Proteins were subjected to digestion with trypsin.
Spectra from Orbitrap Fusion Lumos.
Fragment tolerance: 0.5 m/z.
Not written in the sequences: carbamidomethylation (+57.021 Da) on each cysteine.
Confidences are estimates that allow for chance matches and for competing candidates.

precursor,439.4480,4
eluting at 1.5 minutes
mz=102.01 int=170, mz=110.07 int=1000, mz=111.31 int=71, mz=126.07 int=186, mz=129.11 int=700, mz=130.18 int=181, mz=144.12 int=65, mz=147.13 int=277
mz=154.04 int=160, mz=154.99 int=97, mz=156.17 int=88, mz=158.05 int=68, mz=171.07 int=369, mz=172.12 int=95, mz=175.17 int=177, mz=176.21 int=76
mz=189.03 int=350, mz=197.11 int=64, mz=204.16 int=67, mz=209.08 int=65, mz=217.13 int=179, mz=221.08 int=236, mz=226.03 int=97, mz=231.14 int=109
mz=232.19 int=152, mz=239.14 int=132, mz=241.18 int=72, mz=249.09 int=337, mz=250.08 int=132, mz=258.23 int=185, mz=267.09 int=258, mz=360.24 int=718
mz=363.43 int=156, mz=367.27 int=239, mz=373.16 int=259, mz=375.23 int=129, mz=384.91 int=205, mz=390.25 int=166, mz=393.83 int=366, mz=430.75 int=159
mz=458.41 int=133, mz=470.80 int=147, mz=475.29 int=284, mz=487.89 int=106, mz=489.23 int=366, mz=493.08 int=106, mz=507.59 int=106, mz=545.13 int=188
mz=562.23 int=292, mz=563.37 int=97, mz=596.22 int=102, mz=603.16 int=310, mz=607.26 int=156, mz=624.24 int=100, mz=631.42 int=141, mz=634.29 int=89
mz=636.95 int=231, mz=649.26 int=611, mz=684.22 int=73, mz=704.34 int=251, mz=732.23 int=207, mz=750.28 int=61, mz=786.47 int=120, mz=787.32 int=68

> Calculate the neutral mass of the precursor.
1753.763 Da. Working: subtract the proton mass 1.00728 from the m/z, then multiply by 4.

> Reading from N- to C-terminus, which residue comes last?
Arginine, i.e. R.

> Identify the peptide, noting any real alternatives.
SEEHNDKEHSSDKGR
Confidence in the match: 99%

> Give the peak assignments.
175.17 y(1) | 232.19 y(2) | 360.24 y(3) | 475.29 y(4) | 562.23 y(5) | 649.26 y(6) | 786.47 y(7) | 393.83 y(7)^2 | 458.41 y(8)^2 | 636.95 y(11)^2 | 470.80 y(12)^3 | 217.13 b(2) | 158.05 y(1)-17 | 189.03 a(2) | 684.22 a(6) | 110.07 imm H | 563.37 y(5) M+1 | 787.32 y(7) M+1